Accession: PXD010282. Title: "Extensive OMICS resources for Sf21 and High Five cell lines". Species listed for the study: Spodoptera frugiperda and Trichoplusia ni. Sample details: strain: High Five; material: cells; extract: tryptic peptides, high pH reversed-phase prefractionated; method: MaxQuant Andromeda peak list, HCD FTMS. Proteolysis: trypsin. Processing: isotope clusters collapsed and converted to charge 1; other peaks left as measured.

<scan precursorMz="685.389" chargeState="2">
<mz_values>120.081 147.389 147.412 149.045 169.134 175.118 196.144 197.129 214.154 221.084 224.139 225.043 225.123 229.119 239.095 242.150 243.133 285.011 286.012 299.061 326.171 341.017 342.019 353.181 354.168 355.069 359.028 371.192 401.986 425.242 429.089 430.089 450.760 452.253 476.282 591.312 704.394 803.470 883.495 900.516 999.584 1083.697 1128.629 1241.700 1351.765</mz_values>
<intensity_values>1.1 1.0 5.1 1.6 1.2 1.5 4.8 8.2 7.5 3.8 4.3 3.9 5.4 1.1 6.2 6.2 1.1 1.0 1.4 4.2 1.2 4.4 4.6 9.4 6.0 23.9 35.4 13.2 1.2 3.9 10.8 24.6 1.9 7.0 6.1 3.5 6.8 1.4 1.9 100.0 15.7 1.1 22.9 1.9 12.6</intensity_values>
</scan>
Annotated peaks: y8 at 900.516 | y10 at 1128.629 | y9 at 999.584 | b3 at 371.192 | b3-H2O at 353.181 | internal-VP at 197.129 | a2 at 214.154 | b4-H2O at 452.253 | y6 at 704.394 | b2 at 242.150 | y4 at 476.282 | b3-NH3 at 354.168 | b2-NH3 at 225.123 | b2-H2O at 224.139 | internal-EVPV at 425.242 | y5 at 591.312 | y8++ at 450.760 | y11 at 1241.700 | y8-NH3 at 883.495 | y1 at 175.118 | y7 at 803.470 | internal-EVP at 326.171 | internal-VP-CO at 169.134 | internal-EV at 229.119 | internal-LE at 243.133
Candidate sequences:
- QLEVPVLDLTSR - 0.99
Modifications: none
Molecular formula: C60H104N16O20
Bonds covered: 9 of 11
Measured neutral mass: 1368.763 Da
Stretches of unproven order: L9-S11